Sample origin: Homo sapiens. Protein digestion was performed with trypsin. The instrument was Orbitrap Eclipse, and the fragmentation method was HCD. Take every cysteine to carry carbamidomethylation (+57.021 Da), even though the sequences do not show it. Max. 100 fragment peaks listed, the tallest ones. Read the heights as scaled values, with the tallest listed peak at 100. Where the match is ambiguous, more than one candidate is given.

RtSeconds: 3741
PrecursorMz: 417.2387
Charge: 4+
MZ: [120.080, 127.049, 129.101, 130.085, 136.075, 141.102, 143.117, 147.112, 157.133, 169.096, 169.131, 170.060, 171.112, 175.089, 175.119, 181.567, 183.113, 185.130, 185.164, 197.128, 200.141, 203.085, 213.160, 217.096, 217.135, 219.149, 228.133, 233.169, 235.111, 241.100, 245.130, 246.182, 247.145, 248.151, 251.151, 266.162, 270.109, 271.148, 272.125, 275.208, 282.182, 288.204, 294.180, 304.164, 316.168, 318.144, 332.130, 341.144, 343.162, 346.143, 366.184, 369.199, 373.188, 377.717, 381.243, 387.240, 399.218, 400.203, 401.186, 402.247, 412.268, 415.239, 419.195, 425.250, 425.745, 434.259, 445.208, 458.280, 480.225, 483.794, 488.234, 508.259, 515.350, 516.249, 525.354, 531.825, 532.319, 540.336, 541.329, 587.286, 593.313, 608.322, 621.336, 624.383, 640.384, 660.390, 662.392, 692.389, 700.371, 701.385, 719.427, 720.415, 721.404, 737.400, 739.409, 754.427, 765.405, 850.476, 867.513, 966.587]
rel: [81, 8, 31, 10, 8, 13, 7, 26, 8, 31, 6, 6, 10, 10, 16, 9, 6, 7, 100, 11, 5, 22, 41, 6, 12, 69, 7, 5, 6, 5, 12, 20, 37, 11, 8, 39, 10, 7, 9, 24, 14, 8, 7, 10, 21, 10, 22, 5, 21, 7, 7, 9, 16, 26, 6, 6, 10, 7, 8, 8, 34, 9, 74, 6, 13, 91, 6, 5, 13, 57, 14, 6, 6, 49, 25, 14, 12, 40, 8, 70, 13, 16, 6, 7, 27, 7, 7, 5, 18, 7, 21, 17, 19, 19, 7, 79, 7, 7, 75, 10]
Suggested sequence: FVGDPALVLNDIHKK 0.99
Chemical formula: C77H124N20O21; Intensity explained: 71%; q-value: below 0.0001; Neutral mass: 1664.926 Da
Peak annotations: int(LV-28) (185.16); y_7^2+ (434.26); imm. F (120.08); y_6 (754.43); y_7 (867.51); b_4 (419.20); b_6 (587.29); a_2 (219.15); y_8^2+ (483.79); b_5 (516.25); int(LV) (213.16); y_9^2+ (540.34); int(HK) (266.16); b_2 (247.15); y_3 (412.27); y_1-18 (129.10); int(PA) (169.10); y_5 (640.38); y_1 (147.11); y_6^2+ (377.72); y_4 (525.35); y_2 (275.21); int(LND) (343.16); y_6-17 (737.40); b_7 (700.37); y_9-17^2+ (531.83); int(PAL) (282.18); int(NDIH) (480.23); y_7-17^2+ (425.75); int(PA-28) (141.10); y_1-17 (130.09); int(GDP) (270.11); y_8 (966.59); b_3 (304.16); y_6-17^2+ (369.20); int(VGD) (272.13); int(IH) (251.15); b_4-18 (401.19); int(AL-28) (157.13); int(AL) (185.13); y_7-17 (850.48); y_11^2+ (624.38); y_7-18^2+ (425.25)